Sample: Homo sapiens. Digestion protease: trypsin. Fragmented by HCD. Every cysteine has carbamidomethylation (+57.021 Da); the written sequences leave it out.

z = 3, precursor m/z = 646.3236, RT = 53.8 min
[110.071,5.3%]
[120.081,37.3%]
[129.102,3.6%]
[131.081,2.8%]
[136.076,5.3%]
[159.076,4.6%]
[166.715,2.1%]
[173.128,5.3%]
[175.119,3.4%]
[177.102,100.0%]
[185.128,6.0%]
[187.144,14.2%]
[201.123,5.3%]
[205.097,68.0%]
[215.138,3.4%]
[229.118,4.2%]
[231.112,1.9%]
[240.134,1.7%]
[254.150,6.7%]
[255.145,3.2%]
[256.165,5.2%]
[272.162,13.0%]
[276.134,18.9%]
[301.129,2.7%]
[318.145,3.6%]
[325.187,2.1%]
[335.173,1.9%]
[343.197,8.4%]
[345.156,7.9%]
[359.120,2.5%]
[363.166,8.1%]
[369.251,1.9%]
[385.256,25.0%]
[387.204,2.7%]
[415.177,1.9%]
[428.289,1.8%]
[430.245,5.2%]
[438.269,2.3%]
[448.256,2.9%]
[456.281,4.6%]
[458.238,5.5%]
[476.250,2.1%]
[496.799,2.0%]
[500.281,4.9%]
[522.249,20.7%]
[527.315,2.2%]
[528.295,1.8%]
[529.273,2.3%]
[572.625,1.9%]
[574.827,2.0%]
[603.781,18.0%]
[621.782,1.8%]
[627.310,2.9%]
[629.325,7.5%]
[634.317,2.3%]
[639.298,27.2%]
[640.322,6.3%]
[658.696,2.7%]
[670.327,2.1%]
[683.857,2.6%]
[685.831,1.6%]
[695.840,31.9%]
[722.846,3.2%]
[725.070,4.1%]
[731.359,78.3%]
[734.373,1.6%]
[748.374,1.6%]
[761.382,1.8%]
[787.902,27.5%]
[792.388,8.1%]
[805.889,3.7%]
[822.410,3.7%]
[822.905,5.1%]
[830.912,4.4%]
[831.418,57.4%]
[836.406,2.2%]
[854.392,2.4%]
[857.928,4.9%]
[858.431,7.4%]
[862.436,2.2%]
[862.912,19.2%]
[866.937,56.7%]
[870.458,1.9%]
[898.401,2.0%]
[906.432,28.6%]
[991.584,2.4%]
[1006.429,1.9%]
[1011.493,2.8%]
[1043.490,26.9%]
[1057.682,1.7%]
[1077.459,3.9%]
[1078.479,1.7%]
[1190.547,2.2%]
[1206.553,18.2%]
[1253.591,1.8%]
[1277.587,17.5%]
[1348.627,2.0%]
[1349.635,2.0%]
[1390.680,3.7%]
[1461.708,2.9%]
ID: GFASLALAYHNYEDLPR, probability 99%
Chemical formula: C89H129N23O26; Calculated mass: 1935.9479 Da; Precursor mass error: +0.5 ppm; Explained intensity: 85%; Protein: Bile acid-CoA:amino acid N-acyltransferase (BAAT, Q14032); Position in protein: 185-201; Neutral mass: 1935.949 Da
Ions assigned: 110.071 is H immonium, 120.081 is F immonium, 131.081 is int(AS-CO), 136.076 is Y immonium, 159.076 is int(AS), 173.128 is int(SL-CO), 175.119 is y1+, 177.102 is a2+, 185.128 is int(LA), 201.123 is int(SL), 205.097 is b2+, 229.118 is int(DL), 254.150 is int(ASL-H2O), 255.145 is y2-NH3+, 256.165 is int(ALA), 272.162 is int(ASL), 276.134 is b3+, 301.129 is int(YH), 335.173 is a4+, 343.197 is int(ASLA), 345.156 is b4-H2O+, 363.166 is b4+, 369.251 is int(LALA), 385.256 is y3+, 448.256 is a5+, 458.238 is b5-H2O+, 476.250 is b5+, 500.281 is y4+, 522.249 is y8++, 529.273 is b6-H2O+, 603.781 is y9++, 629.325 is y5+, 639.298 is y10++, 640.322 is precursor-H2O+++, 695.840 is y11++, 722.846 is y12-NH3++, 731.359 is y12++, 787.902 is y13++, 792.388 is y6+, 822.410 is y14-H2O++, 822.905 is y14-NH3++, 831.418 is y14++, 857.928 is y15-H2O++, 858.431 is y15-NH3++, 866.937 is y15++, 906.432 is y7+, 1043.490 is y8+, 1206.553 is y9+, 1277.587 is y10+, 1390.680 is y11+, 1461.708 is y12+